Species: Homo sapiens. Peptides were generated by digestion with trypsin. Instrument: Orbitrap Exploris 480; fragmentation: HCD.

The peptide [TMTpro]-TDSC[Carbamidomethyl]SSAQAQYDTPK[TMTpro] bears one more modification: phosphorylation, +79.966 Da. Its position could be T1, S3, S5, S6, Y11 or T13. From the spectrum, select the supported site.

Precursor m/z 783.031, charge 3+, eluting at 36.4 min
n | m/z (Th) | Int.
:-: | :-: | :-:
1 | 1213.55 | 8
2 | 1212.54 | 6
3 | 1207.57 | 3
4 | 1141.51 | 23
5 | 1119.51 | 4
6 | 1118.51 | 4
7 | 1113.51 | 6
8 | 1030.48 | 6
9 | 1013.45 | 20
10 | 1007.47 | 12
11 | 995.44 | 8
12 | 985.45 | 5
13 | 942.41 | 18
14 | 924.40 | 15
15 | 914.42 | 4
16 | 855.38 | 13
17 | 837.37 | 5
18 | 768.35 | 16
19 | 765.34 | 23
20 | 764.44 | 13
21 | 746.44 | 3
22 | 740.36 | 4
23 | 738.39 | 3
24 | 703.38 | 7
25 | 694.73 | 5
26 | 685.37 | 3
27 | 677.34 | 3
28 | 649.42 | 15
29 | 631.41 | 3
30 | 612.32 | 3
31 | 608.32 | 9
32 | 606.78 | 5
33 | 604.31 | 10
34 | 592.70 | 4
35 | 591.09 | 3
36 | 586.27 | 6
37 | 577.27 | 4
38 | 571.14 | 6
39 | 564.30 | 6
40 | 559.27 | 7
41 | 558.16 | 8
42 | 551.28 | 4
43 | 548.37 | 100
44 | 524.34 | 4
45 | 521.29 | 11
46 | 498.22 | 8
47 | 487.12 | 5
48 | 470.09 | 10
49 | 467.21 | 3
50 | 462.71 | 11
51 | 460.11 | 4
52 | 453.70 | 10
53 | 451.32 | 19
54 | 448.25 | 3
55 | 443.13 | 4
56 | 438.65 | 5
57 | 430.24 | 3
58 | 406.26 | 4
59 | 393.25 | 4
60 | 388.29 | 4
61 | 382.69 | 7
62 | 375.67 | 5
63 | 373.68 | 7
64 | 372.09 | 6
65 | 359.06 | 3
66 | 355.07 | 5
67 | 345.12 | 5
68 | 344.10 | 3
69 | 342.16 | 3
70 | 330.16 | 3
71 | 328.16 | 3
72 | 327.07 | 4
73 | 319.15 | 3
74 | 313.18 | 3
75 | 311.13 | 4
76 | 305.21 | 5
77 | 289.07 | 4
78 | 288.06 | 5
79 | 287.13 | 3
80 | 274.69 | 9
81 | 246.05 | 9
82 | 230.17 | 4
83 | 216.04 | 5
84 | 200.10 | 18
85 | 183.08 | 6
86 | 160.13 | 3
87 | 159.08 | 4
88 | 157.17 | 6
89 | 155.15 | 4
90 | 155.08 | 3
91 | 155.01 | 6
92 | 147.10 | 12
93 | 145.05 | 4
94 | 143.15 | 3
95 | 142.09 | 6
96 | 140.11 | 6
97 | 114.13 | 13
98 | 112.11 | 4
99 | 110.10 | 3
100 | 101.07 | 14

The ion evidence from y3 at 649.42 and y4 at 764.44 matches a modified Y11 and not a modification on T13. The modification must be on Y11, not on S6, to fit b6 at 942.41, b7 at 1013.45 and b8 at 1141.51. b6 at 942.41, b7 at 1013.45 and b8 at 1141.51 can be matched with the modification on Y11, but not with it on S5. Modified at Y11: [TMTpro]-TDSC[Carbamidomethyl]SSAQAQY[Phospho]DTPK[TMTpro].

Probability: 0.99
Ion assignments:
548.37 → y2
1141.51 → b8
1013.45 → b7
451.32 → y1
942.41 → b6
200.10 → internal-AQ
768.35 → b4
924.40 → b6-H2O
649.42 → y3
101.07 → Imm-Q
855.38 → b5
764.44 → y4
1007.47 → y5
521.29 → b2
274.69 → y2^2
608.32 → b3
1213.55 → b9+i
995.44 → b7-H2O
558.16 → internal-AQY[Phospho]D
559.27 → y6-H2O^2
1113.51 → a8
1212.54 → b9
372.09 → internal-QY[Phospho]
487.12 → internal-QY[Phospho]D
985.45 → a7
837.37 → b5-H2O
305.21 → whole tag
216.04 → Imm-Y(ph)
406.26 → b1
460.11 → internal-Y[Phospho]DT
1119.51 → y6-NH3+i
443.13 → internal-AQY[Phospho]
1118.51 → y6-NH3
914.42 → a6
740.36 → a4
159.08 → internal-SA
631.41 → y3-H2O
359.06 → internal-Y[Phospho]D
746.44 → y4-H2O
328.16 → internal-QAQ
344.10 → internal-QY[Phospho]-CO
287.13 → internal-SAQ